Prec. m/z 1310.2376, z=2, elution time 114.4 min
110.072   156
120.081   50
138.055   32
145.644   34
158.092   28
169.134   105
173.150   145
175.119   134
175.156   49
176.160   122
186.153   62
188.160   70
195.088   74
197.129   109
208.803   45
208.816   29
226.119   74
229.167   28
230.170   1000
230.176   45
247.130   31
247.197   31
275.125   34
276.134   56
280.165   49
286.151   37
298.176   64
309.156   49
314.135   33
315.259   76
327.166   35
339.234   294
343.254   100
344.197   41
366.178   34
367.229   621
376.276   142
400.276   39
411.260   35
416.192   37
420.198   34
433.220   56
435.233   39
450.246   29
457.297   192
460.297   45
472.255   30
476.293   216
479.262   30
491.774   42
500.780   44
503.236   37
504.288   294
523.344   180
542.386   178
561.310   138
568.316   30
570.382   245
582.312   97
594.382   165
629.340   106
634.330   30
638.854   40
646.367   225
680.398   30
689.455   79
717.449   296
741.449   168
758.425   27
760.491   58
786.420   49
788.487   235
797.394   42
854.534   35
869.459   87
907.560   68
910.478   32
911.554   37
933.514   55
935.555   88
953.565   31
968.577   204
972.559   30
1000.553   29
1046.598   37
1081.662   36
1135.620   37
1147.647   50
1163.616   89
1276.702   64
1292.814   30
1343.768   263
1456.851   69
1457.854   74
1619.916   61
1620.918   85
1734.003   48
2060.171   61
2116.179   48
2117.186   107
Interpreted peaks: 175.12 [y1], 450.25 [y3], 646.37 [y5], 933.51 [y8], 1046.60 [y9], 1147.65 [y10], 1343.77 [y12], 1456.85 [y13], 1619.92 [y14], 2116.18 [y19], 367.23 [b1], 504.29 [b2], 561.31 [b3], 786.42 [b5], 1000.55 [b7], 1163.62 [b8], 1276.70 [b9], 158.09 [y1-NH3], 286.15 [y2-NH3], 433.22 [y3-NH3], 629.34 [y5-NH3], 972.56 [y17-H2O 2+], 869.46 [b6-H2O], 339.23 [a1], 476.29 [a2], 758.43 [a5], 1135.62 [a8], 280.17 [int(PVT-H2O)], 298.18 [int(PVT)], 309.16 [int(PQT-H2O)], 327.17 [int(PQT)], 344.20 [int(PVF)], 411.26 [int(LPVT)], 420.20 [int(HGPQ)], 472.26 [int(PVFQ)], 110.07 [H immonium], 120.08 [F immonium], 230.17 [intact tag], 1457.85 [y13 isotope], 1620.92 [y14 isotope], 2117.19 [y19 isotope]
Top candidate: (+229.16)-HHGPQTLYLPVTLSSIPVFQR
Confidence: 0.99
PTMs: a TMT 6/10/11-plex tag on the N-terminus
Theoretical neutral mass: 2618.4536 Da
Precursor mass error: +2.7 ppm
Share of listed intensity explained: 52%
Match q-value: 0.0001
Protein match: Neutral alpha-glucosidase AB (GANAB, Q14697)
Taxon: Homo sapiens
Neutral mass: 2618.461 Da
Order not fixed by the main ion series: P4-Q5, T6-L7, P10-V11, S14-I16, P17-V18, F19-Q20

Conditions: Source organism: Homo sapiens. Proteolysis: trypsin. MS2 spectra: HCD, acquired on Q Exactive HF.